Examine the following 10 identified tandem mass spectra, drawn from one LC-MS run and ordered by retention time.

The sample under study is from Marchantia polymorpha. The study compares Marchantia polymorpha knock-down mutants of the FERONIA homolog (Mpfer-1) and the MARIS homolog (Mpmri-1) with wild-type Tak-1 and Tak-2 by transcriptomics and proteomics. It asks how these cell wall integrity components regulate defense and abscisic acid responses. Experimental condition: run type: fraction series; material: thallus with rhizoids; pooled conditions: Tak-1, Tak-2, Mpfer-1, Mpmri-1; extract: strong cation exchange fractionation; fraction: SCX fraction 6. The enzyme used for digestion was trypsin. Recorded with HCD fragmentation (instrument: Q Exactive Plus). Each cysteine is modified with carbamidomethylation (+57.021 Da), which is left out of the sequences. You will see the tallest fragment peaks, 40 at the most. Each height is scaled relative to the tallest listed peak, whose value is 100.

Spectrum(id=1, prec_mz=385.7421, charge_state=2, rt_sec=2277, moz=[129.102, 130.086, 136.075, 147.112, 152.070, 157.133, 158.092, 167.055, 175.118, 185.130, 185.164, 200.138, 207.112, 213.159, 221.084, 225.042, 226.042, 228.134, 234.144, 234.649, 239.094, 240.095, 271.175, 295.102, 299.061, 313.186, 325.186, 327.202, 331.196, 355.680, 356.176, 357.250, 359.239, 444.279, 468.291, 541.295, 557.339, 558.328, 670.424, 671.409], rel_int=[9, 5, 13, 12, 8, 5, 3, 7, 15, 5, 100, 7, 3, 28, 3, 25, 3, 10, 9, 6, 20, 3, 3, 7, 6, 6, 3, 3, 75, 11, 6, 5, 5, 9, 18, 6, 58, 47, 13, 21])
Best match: VINLPSK [firm]
Formula: C35H63N9O10
Error: -0.2 ppm
Explained intensity: 58%
From protein: ARID domain-containing protein (AXG93_1962s1690, A0A176WG42)
Protein positions: 545-551
Order not shown by the fragments: none
Explained peaks: 129.102 = y1-H2O | 130.086 = y1-NH3 | 147.112 = y1 | 185.164 = a2 | 200.138 = int(IN-CO) | 213.159 = b2 | 228.134 = int(IN) | 234.144 = y2 | 313.186 = y3-H2O | 325.186 = int(NLP) | 327.202 = b3 | 331.196 = y3 | 444.279 = y4 | 541.295 = y5-NH3 | 558.328 = y5 | 671.409 = y6

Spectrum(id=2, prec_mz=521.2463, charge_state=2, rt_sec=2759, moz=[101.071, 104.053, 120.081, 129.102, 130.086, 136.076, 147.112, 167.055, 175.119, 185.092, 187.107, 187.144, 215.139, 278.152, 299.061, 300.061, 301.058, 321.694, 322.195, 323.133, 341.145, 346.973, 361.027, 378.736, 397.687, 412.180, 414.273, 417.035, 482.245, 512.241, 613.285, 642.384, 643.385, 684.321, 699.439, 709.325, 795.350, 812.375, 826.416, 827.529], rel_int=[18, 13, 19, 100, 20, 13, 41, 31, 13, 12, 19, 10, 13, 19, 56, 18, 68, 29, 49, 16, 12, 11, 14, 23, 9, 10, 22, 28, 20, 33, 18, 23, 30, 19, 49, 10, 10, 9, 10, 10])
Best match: QTQAMGFMK [firm]
Formula: C44H72N12O13S2
Error: -0.3 ppm
Explained intensity: 38%
Order not shown by the fragments: Q1-T2, G6-F7
Explained peaks: 101.071 = a1 | 104.053 = imm M | 120.081 = imm F | 129.102 = y1-H2O | 130.086 = y1-NH3 | 147.112 = y1 | 278.152 = y2 | 341.145 = b3-NH3 | 412.180 = b4-NH3 | 482.245 = y4 | 512.241 = precursor-H2O^2 | 613.285 = y5 | 684.321 = y6 | 795.350 = y7-NH3 | 812.375 = y7

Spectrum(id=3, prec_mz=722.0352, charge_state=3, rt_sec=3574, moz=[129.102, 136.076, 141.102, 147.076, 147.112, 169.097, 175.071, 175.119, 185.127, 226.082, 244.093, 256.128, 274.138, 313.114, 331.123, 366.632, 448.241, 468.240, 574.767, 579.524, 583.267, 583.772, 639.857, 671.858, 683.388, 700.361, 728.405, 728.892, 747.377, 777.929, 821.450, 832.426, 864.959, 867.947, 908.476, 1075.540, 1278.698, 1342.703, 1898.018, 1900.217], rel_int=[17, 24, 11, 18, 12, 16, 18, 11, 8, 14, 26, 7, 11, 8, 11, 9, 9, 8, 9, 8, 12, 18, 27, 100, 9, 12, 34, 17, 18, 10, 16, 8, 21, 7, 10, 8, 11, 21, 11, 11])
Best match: SSSSSSSVLPAVEAKPM[Oxidation]GTGLR [good]
Formula: C89H154N26O34S
Error: -0.2 ppm
Explained intensity: 65%
From protein: Nudix hydrolase domain-containing protein (AXG93_1409s1090, A0A176WKJ2)
Protein positions: 163-184
Order not shown by the fragments: P10-V12, E13-K15, P16-L21
Explained peaks: 141.102 = int(PA-CO) | 147.076 = a2 | 169.097 = int(PA) | 175.071 = b2 | 175.119 = y1 | 244.093 = b3-H2O | 256.128 = int(SSV-H2O) | 274.138 = int(SSV) | 331.123 = b4-H2O | 468.240 = int(PAVEA) | 639.857 = y13-CH4SO^2 | 671.858 = y13^2 | 700.361 = b15-H2O^2 | 728.405 = y14^2 | 747.377 = y7 | 777.929 = y15^2 | 821.450 = y16^2 | 864.959 = y17^2 | 908.476 = y18^2 | 1075.540 = y10 | 1342.703 = y13

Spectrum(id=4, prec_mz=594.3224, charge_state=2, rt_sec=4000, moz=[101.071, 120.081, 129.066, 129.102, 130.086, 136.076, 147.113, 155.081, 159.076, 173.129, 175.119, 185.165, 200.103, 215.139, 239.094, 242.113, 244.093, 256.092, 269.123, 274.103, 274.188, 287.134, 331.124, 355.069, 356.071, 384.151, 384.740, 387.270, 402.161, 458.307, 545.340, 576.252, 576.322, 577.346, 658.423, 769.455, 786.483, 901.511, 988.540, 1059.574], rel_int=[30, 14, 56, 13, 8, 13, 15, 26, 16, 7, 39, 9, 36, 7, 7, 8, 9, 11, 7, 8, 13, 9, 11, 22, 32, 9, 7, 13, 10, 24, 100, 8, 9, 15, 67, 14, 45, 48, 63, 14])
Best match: GAASDQLSALVR [firm]
Formula: C49H86N16O18
Error: -0.3 ppm
Explained intensity: 76%
From protein: Mediator of RNA polymerase II transcription subunit 18 (MED18, A0A176VWC9)
Protein positions: 110-121
Order not shown by the fragments: G1-A2
Explained peaks: 101.071 = a2 | 129.066 = b2 | 159.076 = int(AS) | 175.119 = y1 | 200.103 = b3 | 244.093 = int(DQ) | 256.092 = int(ASD-H2O) | 269.123 = b4-H2O | 274.103 = int(ASD) | 274.188 = y2 | 287.134 = b4 | 331.124 = int(SDQ) | 384.151 = b5-H2O | 384.740 = y7-H2O^2 | 387.270 = y3 | 402.161 = b5 | 458.307 = y4 | 545.340 = y5 | 658.423 = y6 | 769.455 = y7-NH3 | 786.483 = y7 | 901.511 = y8 | 988.540 = y9 | 1059.574 = y10

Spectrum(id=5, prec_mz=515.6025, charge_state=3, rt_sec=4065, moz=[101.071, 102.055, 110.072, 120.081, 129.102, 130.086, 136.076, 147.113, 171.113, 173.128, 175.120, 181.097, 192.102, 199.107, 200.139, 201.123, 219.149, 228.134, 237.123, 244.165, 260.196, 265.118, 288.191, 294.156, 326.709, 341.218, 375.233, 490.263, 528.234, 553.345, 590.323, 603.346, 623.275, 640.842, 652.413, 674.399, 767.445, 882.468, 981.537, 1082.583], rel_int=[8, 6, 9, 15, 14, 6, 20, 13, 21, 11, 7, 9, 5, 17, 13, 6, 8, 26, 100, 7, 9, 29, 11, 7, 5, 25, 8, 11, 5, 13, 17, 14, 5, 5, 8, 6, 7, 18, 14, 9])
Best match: TYTPTVDDVGHVLK [firm]
Formula: C69H109N17O23
Error: -1.6 ppm
Explained intensity: 67%
Order not shown by the fragments: T1-Y2, G10-V12
Explained peaks: 110.072 = imm H | 129.102 = y1-H2O | 130.086 = y1-NH3 | 136.076 = imm Y | 147.113 = y1 | 171.113 = int(TP-CO) | 173.128 = int(TV-CO) | 181.097 = int(TP-H2O) | 199.107 = int(TP) | 201.123 = int(TV) | 237.123 = a2 | 260.196 = y2 | 265.118 = b2 | 294.156 = int(VGH) | 326.709 = y6^2 | 553.345 = y5 | 590.323 = y11^2 | 640.842 = y12^2 | 652.413 = y6 | 767.445 = y7 | 882.468 = y8 | 981.537 = y9 | 1082.583 = y10

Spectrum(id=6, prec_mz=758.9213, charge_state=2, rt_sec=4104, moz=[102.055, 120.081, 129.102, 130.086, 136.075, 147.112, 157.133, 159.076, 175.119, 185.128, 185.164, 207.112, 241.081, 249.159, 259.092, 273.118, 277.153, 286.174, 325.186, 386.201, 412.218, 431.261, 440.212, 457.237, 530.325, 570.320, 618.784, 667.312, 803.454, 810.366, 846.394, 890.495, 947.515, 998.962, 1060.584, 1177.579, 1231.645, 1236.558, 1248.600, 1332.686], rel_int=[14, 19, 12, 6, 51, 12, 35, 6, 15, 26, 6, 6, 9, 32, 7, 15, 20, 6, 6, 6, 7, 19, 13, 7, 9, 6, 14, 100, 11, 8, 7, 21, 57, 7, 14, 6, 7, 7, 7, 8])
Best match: AITGNLGSSSVVGNIK [firm]
Formula: C64H113N19O23
Error: +1.6 ppm
Explained intensity: 47%
Order not shown by the fragments: A1-I2, G4-N5, S9-V11, G13-I15
Explained peaks: 129.102 = y1-H2O | 130.086 = y1-NH3 | 147.112 = y1 | 157.133 = a2 | 159.076 = int(TG) | 185.128 = b2 | 273.118 = int(TGN) | 286.174 = b3 | 325.186 = b4-H2O | 386.201 = int(ITGN) | 431.261 = y4 | 440.212 = b5-NH3 | 457.237 = b5 | 530.325 = y5 | 570.320 = b6 | 803.454 = y8 | 890.495 = y9 | 947.515 = y10 | 1060.584 = y11 | 1231.645 = y13 | 1332.686 = y14

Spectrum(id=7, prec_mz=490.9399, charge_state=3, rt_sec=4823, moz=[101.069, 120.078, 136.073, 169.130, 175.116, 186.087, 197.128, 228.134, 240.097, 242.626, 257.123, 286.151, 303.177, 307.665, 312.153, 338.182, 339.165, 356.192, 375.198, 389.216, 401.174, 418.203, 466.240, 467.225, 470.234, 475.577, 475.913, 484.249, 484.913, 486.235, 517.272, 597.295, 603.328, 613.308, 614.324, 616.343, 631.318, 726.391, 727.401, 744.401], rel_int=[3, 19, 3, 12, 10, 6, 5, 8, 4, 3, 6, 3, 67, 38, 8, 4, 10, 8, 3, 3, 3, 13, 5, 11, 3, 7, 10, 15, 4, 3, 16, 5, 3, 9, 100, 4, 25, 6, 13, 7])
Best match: QQVQFLLPVDQR [firm]
Formula: C66H107N19O19
Error: -0.8 ppm
Explained intensity: 89%
From protein: SAP domain-containing protein (Mp_7g12330, A0AAF6BYR2)
Protein positions: 115-126
Order not shown by the fragments: none
Explained peaks: 101.069 = a1 | 120.078 = imm F | 175.116 = y1 | 197.128 = int(PV) | 228.134 = int(QV) | 240.097 = b2-NH3 | 257.123 = b2 | 286.151 = y2-NH3 | 303.177 = y2 | 307.665 = y5^2 | 312.153 = int(PVD) | 338.182 = b3-H2O | 339.165 = b3-NH3 | 356.192 = b3 | 375.198 = int(VQF) | 389.216 = int(QFL) | 401.174 = y3-NH3 | 418.203 = y3 | 466.240 = b4-H2O | 467.225 = b4-NH3 | 484.249 = b4 | 517.272 = y4 | 597.295 = y5-NH3 | 603.328 = a5 | 613.308 = b5-H2O | 614.324 = y5 | 631.318 = b5 | 726.391 = b6-H2O | 727.401 = y6 | 744.401 = b6

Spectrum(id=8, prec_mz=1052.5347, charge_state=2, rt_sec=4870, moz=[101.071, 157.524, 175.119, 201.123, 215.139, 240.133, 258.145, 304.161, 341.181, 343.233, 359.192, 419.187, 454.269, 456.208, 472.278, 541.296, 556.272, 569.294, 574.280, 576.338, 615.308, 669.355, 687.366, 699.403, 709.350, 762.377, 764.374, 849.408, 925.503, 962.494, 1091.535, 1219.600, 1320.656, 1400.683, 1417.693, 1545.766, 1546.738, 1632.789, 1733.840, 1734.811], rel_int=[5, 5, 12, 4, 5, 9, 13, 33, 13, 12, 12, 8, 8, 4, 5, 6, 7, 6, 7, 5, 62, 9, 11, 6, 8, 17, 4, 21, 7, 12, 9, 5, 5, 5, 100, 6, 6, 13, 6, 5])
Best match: ISGLTSQPTQELSFPVDER [firm]
Formula: C91H146N24O33
Error: +3.1 ppm
Explained intensity: 82%
Order not shown by the fragments: I1-S2, S6-Q7, P8-T9, P15-V16
Explained peaks: 101.071 = imm Q | 175.119 = y1 | 201.123 = b2 | 215.139 = int(LT) | 240.133 = b3-H2O | 258.145 = b3 | 304.161 = y2 | 359.192 = int(SGLT) | 419.187 = y3 | 454.269 = b5-H2O | 456.208 = int(PTQE) | 472.278 = b5 | 541.296 = b6-H2O | 569.294 = int(PTQEL) | 615.308 = y5 | 669.355 = b7-H2O | 687.366 = b7 | 709.350 = y12^2 | 762.377 = y6 | 764.374 = y13-H2O^2 | 849.408 = y7 | 962.494 = y8 | 1091.535 = y9 | 1219.600 = y10 | 1417.693 = y12 | 1632.789 = y14 | 1733.840 = y15

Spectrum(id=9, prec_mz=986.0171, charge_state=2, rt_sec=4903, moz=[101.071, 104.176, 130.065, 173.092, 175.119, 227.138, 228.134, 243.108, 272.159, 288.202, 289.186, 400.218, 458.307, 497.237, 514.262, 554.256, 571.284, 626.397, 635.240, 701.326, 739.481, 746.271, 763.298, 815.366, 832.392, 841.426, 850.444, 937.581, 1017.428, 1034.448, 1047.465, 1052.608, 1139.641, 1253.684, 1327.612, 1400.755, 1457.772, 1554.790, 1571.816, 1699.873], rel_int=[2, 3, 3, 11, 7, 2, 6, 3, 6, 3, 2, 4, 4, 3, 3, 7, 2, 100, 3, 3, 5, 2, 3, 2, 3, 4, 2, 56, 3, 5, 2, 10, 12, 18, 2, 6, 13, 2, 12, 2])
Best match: TAVQNGFNSDPTIPAGLIR [firm]
Formula: C86H139N25O28
Error: -1.3 ppm
Explained intensity: 92%
From protein: Plant heme peroxidase family profile domain-containing protein (AXG93_4476s1010, A0A176W3Y4)
Protein positions: 173-191
Order not shown by the fragments: T1-A2, P11-T12, P14-A15, G16-L17
Explained peaks: 101.071 = imm Q | 173.092 = b2 | 175.119 = y1 | 228.134 = int(VQ) | 243.108 = int(QN) | 272.159 = b3 | 288.202 = y2 | 400.218 = b4 | 458.307 = y4 | 497.237 = b5-NH3 | 514.262 = b5 | 554.256 = b6-NH3 | 571.284 = b6 | 626.397 = y6 | 701.326 = b7-NH3 | 739.481 = y7 | 815.366 = b8-NH3 | 832.392 = b8 | 850.444 = y16^2 | 937.581 = y9 | 1017.428 = b10-NH3 | 1034.448 = b10 | 1052.608 = y10 | 1139.641 = y11 | 1253.684 = y12 | 1400.755 = y13 | 1457.772 = y14 | 1554.790 = y15-NH3 | 1571.816 = y15 | 1699.873 = y16

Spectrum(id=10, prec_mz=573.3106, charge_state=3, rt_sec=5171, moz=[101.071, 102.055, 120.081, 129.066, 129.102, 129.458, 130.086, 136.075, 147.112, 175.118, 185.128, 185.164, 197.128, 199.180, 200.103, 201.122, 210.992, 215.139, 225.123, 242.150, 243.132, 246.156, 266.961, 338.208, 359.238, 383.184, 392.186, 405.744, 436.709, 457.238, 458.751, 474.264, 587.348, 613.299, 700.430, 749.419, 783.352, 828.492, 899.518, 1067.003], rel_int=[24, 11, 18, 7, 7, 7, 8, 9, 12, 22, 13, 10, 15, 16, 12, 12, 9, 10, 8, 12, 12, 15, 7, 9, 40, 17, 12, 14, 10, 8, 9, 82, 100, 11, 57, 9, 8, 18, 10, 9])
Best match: ELLQM[Oxidation]TSAQLLDIAR [firm]
Formula: C73H128N20O25S
Error: +1.1 ppm
Explained intensity: 70%
From protein: RNA helicase (AXG93_1130s1780, A0A176VG96)
Protein positions: 2028-2042
Order not shown by the fragments: E1-L2, L3-S7
Explained peaks: 101.071 = imm Q | 102.055 = a1 | 175.118 = y1 | 185.128 = int(IA) | 200.103 = int(AQ) | 215.139 = a2 | 225.123 = b2-H2O | 242.150 = int(LQ) | 243.132 = b2 | 246.156 = y2 | 338.208 = b3-H2O | 359.238 = y3 | 405.744 = y7-H2O^2 | 457.238 = y4-NH3 | 474.264 = y4 | 587.348 = y5 | 613.299 = b5-H2O | 700.430 = y6 | 828.492 = y7 | 899.518 = y8